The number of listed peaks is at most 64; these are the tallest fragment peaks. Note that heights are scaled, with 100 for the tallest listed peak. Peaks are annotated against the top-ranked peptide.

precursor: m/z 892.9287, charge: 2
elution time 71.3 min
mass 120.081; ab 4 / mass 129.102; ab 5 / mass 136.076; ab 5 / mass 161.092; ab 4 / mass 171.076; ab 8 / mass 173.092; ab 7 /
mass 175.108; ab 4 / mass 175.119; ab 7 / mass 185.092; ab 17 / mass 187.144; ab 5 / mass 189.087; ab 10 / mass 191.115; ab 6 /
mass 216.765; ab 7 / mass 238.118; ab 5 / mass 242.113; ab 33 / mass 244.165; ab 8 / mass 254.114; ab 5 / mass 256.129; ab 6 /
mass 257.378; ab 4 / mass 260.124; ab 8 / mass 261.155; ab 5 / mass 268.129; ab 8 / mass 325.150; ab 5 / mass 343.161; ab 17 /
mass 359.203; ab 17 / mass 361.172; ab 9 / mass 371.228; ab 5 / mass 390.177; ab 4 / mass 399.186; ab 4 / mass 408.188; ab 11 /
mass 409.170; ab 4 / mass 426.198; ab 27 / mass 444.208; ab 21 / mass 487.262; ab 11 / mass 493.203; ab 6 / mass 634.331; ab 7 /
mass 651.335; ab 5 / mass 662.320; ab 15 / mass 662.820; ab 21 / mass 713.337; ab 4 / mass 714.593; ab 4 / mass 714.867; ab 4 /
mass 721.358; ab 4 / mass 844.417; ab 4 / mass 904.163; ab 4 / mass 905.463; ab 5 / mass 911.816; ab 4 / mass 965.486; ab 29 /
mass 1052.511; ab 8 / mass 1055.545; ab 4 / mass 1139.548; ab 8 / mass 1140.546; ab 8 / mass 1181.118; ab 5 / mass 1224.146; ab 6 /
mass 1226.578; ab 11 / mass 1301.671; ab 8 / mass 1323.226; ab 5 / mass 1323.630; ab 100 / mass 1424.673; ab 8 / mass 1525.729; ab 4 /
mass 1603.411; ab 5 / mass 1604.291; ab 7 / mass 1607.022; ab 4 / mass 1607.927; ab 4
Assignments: 175.119 [y1], 359.203 [y3], 487.262 [y5], 634.331 [y6], 721.358 [y7], 965.486 [y9], 1052.511 [y10], 1139.548 [y11], 1226.578 [y12], 1323.630 [y13], 662.320 [y13++], 1424.673 [y14], 1525.729 [y15], 189.087 [b2], 260.124 [b3], 361.172 [b4], 171.076 [b2-H2O], 242.113 [b3-H2O], 343.161 [b4-H2O], 444.208 [b5-H2O], 161.092 [a2], 173.092 [internal AT], 185.092 [internal PS], 238.118 [internal APS-H2O], 256.129 [internal APS], 120.081 [Imm-F], 662.820 [y13++ M+1], 1140.546 [y11 M+1]
Peptide call: TSATTPSSSPFSFGAPSR
Estimated probability: 0.99
Mods: none
Monoisotopic mass: 1783.8377 Da
Precursor mass error: +2.9 ppm
Explained intensity: 66%
Taxon: Phaffia rhodozyma
Neutral mass: 1783.843 Da

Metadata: Species: Phaffia rhodozyma. Sample details: strain: CBS 6938; genotype: wild type; material: cells; time: 12 h culture; extract: K-ε-GG ubiquitin remnant peptide enrichment. Proteolysis was carried out with trypsin. MS instrument: Q Exactive HF-X | fragmentation: HCD.